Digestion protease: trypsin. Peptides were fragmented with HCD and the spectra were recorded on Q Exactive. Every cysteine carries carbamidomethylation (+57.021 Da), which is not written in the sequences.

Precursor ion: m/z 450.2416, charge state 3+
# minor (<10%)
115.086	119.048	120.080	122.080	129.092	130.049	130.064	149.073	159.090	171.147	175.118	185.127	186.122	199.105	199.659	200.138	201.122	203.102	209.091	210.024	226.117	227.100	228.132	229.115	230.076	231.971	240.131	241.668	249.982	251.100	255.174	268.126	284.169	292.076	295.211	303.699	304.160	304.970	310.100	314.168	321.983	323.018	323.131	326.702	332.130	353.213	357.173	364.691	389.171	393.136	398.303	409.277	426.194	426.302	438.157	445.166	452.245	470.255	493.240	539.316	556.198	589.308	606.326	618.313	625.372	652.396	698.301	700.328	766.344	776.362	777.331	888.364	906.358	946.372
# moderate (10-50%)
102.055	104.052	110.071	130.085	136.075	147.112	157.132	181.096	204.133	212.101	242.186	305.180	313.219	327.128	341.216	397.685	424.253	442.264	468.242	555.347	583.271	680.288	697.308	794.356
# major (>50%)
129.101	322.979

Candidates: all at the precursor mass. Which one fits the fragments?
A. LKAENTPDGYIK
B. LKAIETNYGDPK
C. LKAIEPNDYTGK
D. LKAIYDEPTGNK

C, sequence LKAIEPNDYTGK. Number of matched b and y ions: 5 for A, 8 for B, 15 for C and 5 for D.

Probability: 99%
Fragment matches: 102.055 [imm E] | 129.101 [y(1)-H2O] | 130.085 [y(1)-NH3] | 136.075 [imm Y] | 147.112 [y(1)] | 186.122 [y(2)-H2O] | 204.133 [y(2)] | 242.186 [b(2)] | 295.211 [b(3)-H2O] | 305.180 [y(3)] | 313.219 [b(3)] | 314.168 [internal AIE] | 326.702 [b(6)++] | 327.128 [internal PND] | 389.171 [y(7)-NH3++] | 393.136 [internal NDY] | 397.685 [y(7)++] | 409.277 [b(4)-NH3] | 426.302 [b(4)] | 442.264 [internal KAIE] | 468.242 [y(4)] | 555.347 [b(5)] | 583.271 [y(5)] | 618.313 [y(11)++] | 652.396 [b(6)] | 680.288 [y(6)-NH3] | 697.308 [y(6)] | 776.362 [y(7)-H2O] | 777.331 [y(7)-NH3] | 794.356 [y(7)]